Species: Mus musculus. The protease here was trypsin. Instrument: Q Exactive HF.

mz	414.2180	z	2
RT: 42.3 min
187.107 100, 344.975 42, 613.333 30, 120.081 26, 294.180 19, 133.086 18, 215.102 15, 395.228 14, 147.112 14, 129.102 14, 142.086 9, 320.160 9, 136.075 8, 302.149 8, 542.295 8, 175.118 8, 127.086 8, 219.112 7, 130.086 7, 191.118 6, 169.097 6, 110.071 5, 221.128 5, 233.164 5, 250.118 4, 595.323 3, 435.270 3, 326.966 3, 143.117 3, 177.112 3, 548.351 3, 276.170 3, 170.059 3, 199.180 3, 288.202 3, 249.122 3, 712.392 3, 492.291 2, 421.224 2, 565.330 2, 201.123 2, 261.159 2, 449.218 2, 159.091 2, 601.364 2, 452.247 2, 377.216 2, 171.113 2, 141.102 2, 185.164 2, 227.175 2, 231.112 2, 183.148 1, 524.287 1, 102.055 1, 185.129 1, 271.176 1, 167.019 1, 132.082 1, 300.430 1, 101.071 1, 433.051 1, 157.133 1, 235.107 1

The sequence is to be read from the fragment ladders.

Precursor m/z 414.2180 at 2+ works out to 826.421 Da neutral mass.

The y series is read from the C-terminus and starts from water plus a proton (19.018):
y1 147.112: +128.094 = K
y2 294.180: +147.068 = F
y3 395.228: +101.048 = T
y4 542.295: +147.067 = F
y5 613.333: +71.038 = A
The gap from the last y ion to the whole peptide (MH+) is 214.10, which corresponds to a mass that would fit D + V

Together the steps give <gap 214.10>AFTFK, with each open stretch written as its mass.

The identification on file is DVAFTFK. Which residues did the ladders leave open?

- DV: calculated 214.095, observed 214.10
The peptide's calculated mass is 826.423 Da.

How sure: very strong
Peak annotations: 187.107 -> a2; 613.333 -> y5; 120.081 -> imm F; 294.180 -> y2; 215.102 -> b2; 395.228 -> y3; 147.112 -> y1; 129.102 -> y1-H2O; 320.160 -> internal AFT; 302.149 -> internal AFT-H2O; 542.295 -> y4; 219.112 -> internal AF; 130.086 -> y1-NH3; 191.118 -> internal AF-CO; 221.128 -> internal FT-CO; 595.323 -> y5-H2O; 143.117 -> internal VA-CO; 276.170 -> y2-H2O; 249.122 -> internal FT; 377.216 -> y3-H2O; 171.113 -> internal VA; 231.112 -> internal FT-H2O; 524.287 -> y4-H2O